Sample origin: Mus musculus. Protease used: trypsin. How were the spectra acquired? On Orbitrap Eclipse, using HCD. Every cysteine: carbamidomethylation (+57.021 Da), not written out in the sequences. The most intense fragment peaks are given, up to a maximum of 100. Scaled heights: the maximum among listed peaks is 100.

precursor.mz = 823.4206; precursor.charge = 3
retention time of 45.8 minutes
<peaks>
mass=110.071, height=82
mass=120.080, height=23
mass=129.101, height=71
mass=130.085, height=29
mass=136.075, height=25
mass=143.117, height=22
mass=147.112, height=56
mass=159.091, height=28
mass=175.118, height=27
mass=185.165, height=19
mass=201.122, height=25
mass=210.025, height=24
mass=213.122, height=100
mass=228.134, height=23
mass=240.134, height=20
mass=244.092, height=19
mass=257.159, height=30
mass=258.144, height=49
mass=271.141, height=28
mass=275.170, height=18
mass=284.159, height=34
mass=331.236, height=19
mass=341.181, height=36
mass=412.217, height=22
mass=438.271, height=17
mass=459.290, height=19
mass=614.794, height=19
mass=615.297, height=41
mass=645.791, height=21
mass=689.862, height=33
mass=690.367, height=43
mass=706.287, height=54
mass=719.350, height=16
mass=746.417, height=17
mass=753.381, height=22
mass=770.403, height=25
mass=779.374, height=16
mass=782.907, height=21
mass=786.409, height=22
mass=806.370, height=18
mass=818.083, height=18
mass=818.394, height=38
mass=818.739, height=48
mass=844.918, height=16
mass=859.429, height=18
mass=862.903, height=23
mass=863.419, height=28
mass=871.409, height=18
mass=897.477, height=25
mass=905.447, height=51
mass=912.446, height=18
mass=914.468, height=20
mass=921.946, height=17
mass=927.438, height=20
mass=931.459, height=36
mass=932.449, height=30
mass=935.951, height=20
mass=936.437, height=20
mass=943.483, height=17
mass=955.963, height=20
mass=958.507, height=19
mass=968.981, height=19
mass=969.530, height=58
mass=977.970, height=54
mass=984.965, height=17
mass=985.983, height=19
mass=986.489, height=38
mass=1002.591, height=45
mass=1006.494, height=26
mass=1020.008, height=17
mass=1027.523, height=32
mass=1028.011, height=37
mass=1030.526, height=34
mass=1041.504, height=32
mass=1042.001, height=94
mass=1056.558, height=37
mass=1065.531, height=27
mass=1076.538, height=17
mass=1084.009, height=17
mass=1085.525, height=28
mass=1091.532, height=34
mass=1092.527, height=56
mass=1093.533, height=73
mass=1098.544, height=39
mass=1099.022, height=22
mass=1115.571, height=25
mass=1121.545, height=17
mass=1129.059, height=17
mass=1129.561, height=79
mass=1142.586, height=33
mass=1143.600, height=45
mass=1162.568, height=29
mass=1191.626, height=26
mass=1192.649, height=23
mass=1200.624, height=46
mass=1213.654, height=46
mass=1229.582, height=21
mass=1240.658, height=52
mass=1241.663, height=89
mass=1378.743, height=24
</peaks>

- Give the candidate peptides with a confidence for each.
  [Acetyl]-AVAGAAYREPLVHWCTQQLQK
Reliability: secure

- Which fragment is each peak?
  110.071 (imm H), 129.101 (y1-H2O), 130.085 (y1-NH3), 136.075 (imm Y), 147.112 (y1), 159.091 (imm W), 213.122 (b2), 228.134 (int. VAG), 257.159 (y2-H2O), 258.144 (y2-NH3), 271.141 (int. AGAA), 275.170 (y2), 284.159 (b3), 341.181 (b4), 412.217 (b5), 614.794 (y9++), 905.447 (y7), 931.459 (b9), 1020.008 (y16-H2O++), 1091.532 (y8), 1240.658 (b12)

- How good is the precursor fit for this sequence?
  The m/z calculates to 823.4216, so the error is -1.2 ppm.